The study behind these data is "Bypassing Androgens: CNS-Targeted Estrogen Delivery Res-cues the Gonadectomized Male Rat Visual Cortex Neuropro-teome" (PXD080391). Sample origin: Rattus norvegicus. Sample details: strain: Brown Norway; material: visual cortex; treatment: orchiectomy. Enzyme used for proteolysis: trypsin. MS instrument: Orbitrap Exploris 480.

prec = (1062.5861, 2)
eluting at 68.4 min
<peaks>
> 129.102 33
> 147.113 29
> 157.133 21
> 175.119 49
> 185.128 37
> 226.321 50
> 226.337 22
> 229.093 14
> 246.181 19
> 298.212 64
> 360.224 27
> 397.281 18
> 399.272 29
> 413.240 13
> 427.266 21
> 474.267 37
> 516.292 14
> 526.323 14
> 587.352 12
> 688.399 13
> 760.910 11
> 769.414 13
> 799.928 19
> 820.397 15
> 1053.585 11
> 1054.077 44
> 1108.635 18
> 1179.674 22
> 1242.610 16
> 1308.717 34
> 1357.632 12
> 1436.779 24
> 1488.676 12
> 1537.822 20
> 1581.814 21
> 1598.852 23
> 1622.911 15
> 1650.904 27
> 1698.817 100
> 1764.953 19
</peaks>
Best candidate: ALIVEPSRELAEQTLNNVK (near certain)
PTMs: none | Chemical formula: C92H158N26O31 | Calculated mass: 2123.1586 Da | Bonds covered: 13 of 18 | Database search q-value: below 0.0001 | Source protein: ATP-dependent RNA helicase DDX1 (Ddx1, Q641Y8) | Order taken from the database: A1-L2, P6-L10
Interpreted peaks:
mz,ion
129.102,y1-H2O
147.113,y1
157.133,a2
185.128,b2
229.093,int NN
246.181,y2
298.212,b3
360.224,y3
397.281,b4
474.267,y4
526.323,b5
587.352,y5
688.399,y6
769.414,b14²⁺
799.928,y14²⁺
1053.585,p-H2O²⁺
1054.077,p-NH3²⁺
1108.635,b10
1179.674,b11
1308.717,b12
1436.779,b13
1537.822,b14
1581.814,y14-NH3
1598.852,y14
1622.911,a15
1650.904,b15
1764.953,b16
Apparently also in the isolation window: KANIPIMDTGENPEVPFPR, charge 2, m/z 1063.04; its peaks: y1 175.119, b4 427.266, y4 516.292, y11 1242.610, y12 1357.632, y13 1488.676, y15 1698.817